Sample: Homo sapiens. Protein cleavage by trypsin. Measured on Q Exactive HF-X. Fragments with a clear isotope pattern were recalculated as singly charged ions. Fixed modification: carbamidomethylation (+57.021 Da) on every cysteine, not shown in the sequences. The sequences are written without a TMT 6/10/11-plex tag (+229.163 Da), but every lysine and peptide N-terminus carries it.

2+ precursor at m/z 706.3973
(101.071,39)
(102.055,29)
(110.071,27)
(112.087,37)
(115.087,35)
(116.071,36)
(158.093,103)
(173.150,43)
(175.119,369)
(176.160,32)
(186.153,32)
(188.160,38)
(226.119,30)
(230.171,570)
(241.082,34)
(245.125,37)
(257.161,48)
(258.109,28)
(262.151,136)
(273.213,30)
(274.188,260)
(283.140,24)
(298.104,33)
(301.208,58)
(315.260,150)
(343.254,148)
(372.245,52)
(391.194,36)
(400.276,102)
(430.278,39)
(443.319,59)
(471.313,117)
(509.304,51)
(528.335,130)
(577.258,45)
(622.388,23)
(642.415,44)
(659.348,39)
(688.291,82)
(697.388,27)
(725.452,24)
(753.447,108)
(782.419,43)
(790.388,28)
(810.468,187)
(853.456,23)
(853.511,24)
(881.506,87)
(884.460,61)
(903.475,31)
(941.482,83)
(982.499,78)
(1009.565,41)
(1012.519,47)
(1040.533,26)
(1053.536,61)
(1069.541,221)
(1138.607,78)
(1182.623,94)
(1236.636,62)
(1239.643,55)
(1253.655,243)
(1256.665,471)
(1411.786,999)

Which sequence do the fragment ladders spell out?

The precursor at m/z 706.3973 with charge 2+ has a neutral mass of 1410.780 Da.

y ions, from the C-terminus, starting at water plus a proton (19.018):
y1 175.119: +156.101 = R
y2 274.188: +99.069 = V
y 659.348: +385.160 = a stretch that the mass alone does not identify
y 884.460: +225.112 = a gap consistent with P + Q
y 941.482: +57.022 = G
y 1012.519: +71.037 = A
y 1069.541: +57.022 = G
What remains between the final y ion and the whole peptide (MH+)? 342.25 = L/I with the terminal +229.16

b series | from N-terminus | start H+ (1.007):
b1 343.254: +342.247 = L/I with the terminal +229.16
b2 400.276: +57.022 = G
b3 471.313: +71.037 = A
b4 528.335: +57.022 = G
b6 753.447: +225.112 = a gap consistent with P + Q
b7 810.468: +57.021 = G
b8 881.506: +71.038 = A
b9 1009.565: +128.059 = Q
b10 1138.607: +129.042 = E
Subtract the last b ion from the whole peptide (MH+, less water): 255.17 = a gap consistent with R + V

These steps get as far as LGAG<gap 225.112>GAQEVR, leaving the gaps open. L is written for L/I.

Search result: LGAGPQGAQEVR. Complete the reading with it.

Gap 225.112 -> PQ (225.111)
Total: 1410.778 Da calculated, 1410.780 Da from the precursor.

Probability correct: 0.99
Assignments:
175.12  y1 +R
274.19  y2 +V
659.35  y6
884.46  y8 +PQ
941.48  y9 +G
1012.52  y10 +A
1069.54  y11 +G
343.25  b1 +L
400.28  b2 +G
471.31  b3 +A
528.34  b4 +G
753.45  b6 +PQ
810.47  b7 +G
881.51  b8 +A
1009.57  b9 +Q
1138.61  b10 +E
158.09  y1-NH3
257.16  y2-NH3
315.26  a1
443.32  a3
725.45  a6
853.51  a8
697.39  precursor-H2O++
1411.79  precursor
226.12  int AGP
283.14  int GPQ
101.07  imm Q
102.06  imm E
112.09  imm R-NH3
230.17  cleaved tag